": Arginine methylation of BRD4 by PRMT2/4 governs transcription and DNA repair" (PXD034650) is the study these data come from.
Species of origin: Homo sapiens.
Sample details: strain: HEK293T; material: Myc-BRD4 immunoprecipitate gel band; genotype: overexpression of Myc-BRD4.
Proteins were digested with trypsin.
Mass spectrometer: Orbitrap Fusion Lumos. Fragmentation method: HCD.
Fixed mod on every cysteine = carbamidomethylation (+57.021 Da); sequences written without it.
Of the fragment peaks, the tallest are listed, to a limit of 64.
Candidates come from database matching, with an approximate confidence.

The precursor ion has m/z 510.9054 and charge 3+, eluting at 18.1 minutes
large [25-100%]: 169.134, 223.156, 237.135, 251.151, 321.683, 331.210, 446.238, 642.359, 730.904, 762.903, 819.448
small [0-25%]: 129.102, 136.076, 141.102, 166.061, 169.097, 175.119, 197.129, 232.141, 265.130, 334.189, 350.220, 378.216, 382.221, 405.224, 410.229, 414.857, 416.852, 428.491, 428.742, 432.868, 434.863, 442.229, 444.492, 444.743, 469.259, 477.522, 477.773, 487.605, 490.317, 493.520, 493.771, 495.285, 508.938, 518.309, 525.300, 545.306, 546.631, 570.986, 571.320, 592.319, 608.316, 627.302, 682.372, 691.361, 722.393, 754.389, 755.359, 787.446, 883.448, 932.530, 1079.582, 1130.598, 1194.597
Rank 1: unassigned
Precursor neutral mass: 1529.694 Da